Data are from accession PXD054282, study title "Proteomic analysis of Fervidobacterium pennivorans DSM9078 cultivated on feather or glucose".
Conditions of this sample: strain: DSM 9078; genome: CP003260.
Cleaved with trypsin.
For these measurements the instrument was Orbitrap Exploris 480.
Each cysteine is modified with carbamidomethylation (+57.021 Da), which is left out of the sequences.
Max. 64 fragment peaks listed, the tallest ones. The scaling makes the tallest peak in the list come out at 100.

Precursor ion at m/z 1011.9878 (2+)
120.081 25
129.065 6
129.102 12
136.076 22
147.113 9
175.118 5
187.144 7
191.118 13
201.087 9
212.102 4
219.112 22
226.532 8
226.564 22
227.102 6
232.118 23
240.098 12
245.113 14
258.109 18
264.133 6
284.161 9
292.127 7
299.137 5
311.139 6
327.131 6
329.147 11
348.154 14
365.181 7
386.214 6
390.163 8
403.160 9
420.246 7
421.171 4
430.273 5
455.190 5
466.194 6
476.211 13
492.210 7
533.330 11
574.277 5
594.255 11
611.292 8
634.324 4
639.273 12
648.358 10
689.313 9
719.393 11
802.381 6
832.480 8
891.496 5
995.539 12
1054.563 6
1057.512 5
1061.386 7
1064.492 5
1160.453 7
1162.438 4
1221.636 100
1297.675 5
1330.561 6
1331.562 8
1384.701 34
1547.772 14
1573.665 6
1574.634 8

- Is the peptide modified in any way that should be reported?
  Yes, the following: deamidation on N12.

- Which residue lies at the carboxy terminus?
  That is lysine (K).

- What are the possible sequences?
    FAEQYYPEYLAN(+0.98)LSSVK, 99%

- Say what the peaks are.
  147.113	y1
420.246	y4
533.330	y5
648.358	y6
719.393	y7
832.480	y8
995.539	y9
1221.636	y11
1384.701	y12
1547.772	y13
219.112	b2
348.154	b3
476.211	b4
639.273	b5
129.102	y1-H2O
191.118	a2
201.087	AE internal
227.102	PE internal
240.098	EQ-H2O internal
258.109	EQ internal
264.133	QY-CO internal
292.127	QY internal
299.137	YY-CO internal
327.131	YY internal
329.147	AEQ internal
390.163	YPE internal
403.160	EQY-H2O internal
421.171	EQY internal
455.190	QYY internal
492.210	AEQY internal
689.313	PEYLAN(+0.98) internal
120.081	imm(F)
136.076	imm(Y)